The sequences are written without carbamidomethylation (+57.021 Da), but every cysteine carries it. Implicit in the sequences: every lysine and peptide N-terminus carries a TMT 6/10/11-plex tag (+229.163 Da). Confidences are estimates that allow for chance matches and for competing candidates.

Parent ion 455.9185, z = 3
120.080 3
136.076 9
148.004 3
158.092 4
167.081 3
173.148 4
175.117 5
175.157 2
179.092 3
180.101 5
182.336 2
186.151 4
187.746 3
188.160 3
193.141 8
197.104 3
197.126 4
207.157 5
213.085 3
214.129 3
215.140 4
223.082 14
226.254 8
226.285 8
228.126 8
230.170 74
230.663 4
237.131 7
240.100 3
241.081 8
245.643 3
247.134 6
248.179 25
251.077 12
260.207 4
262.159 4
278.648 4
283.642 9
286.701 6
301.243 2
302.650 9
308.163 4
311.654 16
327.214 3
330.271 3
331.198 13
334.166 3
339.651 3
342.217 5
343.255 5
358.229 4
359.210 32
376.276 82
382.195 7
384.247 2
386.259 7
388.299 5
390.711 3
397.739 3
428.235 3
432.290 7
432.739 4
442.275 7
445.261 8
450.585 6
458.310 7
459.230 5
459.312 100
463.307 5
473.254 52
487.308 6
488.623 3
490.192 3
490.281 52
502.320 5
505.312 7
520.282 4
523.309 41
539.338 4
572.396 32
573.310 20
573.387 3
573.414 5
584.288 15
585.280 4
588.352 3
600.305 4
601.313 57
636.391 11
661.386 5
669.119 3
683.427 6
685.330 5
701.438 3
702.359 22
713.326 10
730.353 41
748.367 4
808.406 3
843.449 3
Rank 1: ENQELM[Oxidation]K
Est. probability: 99%
Other candidates: none
Modified residues: oxidation on M6 | Mass error: -2.8 ppm | Intensity explained: 56% | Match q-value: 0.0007 | Protein match: Nestin (NES, P48681) | Species: Homo sapiens | Measured neutral mass: 1364.734 Da | Stretches of unproven order: none
Labelled peaks: y1+ 376.28, y2+ 523.31, y2++ 262.16, y3+ 636.39, b1+ 359.21, b2+ 473.25, b3+ 601.31, b4+ 730.35, b5+ 843.45, y2-CH4SO+ 459.31, y3-CH4SO+ 572.40, y4-CH4SO+ 701.44, b3-NH3+ 584.29, b4-NH3+ 713.33, a2+ 445.26, a3+ 573.31, a4+ 702.36, tag ion 230.17

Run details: Derived from Homo sapiens. Sample conditions: strain: SaOS-2; material: osteosarcoma cells; tmt mix: MST4 overexpression and empty vector control, three replicates each. The digestion used trypsin. The mass spectrometer used was Orbitrap Fusion, with HCD as the fragmentation method.